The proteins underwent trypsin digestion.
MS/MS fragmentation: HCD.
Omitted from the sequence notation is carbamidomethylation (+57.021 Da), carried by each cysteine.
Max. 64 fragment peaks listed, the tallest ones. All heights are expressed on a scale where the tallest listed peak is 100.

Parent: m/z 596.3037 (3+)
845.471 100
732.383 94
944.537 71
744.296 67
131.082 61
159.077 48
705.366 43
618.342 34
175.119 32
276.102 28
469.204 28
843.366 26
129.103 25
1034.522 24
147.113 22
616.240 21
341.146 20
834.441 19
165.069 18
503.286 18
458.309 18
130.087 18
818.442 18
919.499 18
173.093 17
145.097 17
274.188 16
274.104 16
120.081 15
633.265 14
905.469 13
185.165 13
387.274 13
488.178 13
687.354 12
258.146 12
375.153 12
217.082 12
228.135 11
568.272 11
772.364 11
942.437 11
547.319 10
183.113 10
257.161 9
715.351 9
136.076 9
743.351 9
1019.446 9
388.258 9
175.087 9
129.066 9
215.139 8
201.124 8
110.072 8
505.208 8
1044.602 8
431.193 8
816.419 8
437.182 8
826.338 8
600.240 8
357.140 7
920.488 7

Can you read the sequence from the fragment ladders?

Precursor neutral mass is 1785.889 Da (m/z 596.3037, charge state 3+).

Reading the y ions from the C-terminus, with water plus a proton (19.018) as the start:
y1 175.119: +156.101 = R
y2 274.188: +99.069 = V
y3 387.274: +113.086 = L/I
y4 458.309: +71.035 = A
y5 618.342: +160.033 = C(+57.02)
y6 732.383: +114.041 = N
y7 845.471: +113.088 = L/I
y8 944.537: +99.066 = V
Remaining mass between the last y ion and MH+: 842.36 = residues left unassigned

Reading from the N-terminal end, the b series starts at a proton (1.007):
b2 276.102: +275.095 = a gap that may be M(+15.99) + Q (this step gives no order)
b4 488.178: +212.076 = a gap that may be D + P (this step gives no order)
b5 616.240: +128.062 = Q
b6 744.296: +128.056 = Q
b7 843.366: +99.070 = V
b8 942.437: +99.071 = V

Reading, N- to C-terminus: <gap 275.095><gap 212.076>QQVVLNCALVR (unresolved stretches are given as masses). I and L are not distinguished.

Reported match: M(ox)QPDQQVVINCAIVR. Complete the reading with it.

M(ox)Q accounts for the 275.095 gap (calc. 275.094).
PD accounts for the 212.076 gap (calc. 212.080).
The peptide's calculated mass is 1785.887 Da.

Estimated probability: 0.99
Peak labels: 175.119 (y1+) | 228.135 (internal QV) | 257.161 (y2-NH3+) | 274.188 (y2+) | 276.102 (b2+) | 341.146 (internal QPD) | 387.274 (y3+) | 458.309 (y4+) | 469.204 (internal QPDQ) | 488.178 (b4+) | 568.272 (internal PDQQV) | 616.240 (b5+) | 618.342 (y5+) | 715.351 (y6-NH3+) | 732.383 (y6+) | 744.296 (b6+) | 826.338 (b7-NH3+) | 843.366 (b7+) | 845.471 (y7+) | 942.437 (b8+) | 944.537 (y8+)